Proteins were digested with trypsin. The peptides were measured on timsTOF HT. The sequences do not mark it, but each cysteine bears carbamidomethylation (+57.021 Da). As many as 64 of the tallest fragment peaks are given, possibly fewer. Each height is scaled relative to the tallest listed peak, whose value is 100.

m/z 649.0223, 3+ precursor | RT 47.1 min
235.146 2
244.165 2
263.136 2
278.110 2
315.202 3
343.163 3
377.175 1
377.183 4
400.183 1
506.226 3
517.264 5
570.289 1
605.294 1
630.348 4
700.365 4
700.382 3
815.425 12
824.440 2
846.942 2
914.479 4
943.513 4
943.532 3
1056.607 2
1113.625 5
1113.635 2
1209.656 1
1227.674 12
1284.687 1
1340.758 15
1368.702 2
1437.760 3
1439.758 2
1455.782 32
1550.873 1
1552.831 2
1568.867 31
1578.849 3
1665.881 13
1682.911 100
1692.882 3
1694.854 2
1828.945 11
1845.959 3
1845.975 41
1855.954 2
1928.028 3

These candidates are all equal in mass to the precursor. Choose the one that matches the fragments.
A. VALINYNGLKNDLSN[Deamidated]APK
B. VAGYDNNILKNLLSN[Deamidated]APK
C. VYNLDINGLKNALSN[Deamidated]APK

C, VYNLDINGLKNALSN[Deamidated]APK.

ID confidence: 0.98
Peak assignments: {"235.146": "a_2", "244.165": "y_2", "263.136": "b_2", "315.202": "y_3", "343.163": "int(NLD)", "377.183": "b_3", "400.183": "int(DING)", "506.226": "int(YNLD)", "517.264": "y_5", "605.294": "b_5", "630.348": "y_6", "700.365": "b_6-H2O", "815.425": "y_8", "914.479": "y_17-H2O(2+)", "1056.607": "y_10", "1113.625": "y_11", "1209.656": "y_12-H2O", "1227.674": "y_12", "1340.758": "y_13", "1437.760": "y_14-H2O", "1455.782": "y_14", "1568.867": "y_15", "1665.881": "y_16-NH3", "1682.911": "y_16", "1828.945": "y_17-NH3", "1845.975": "y_17"}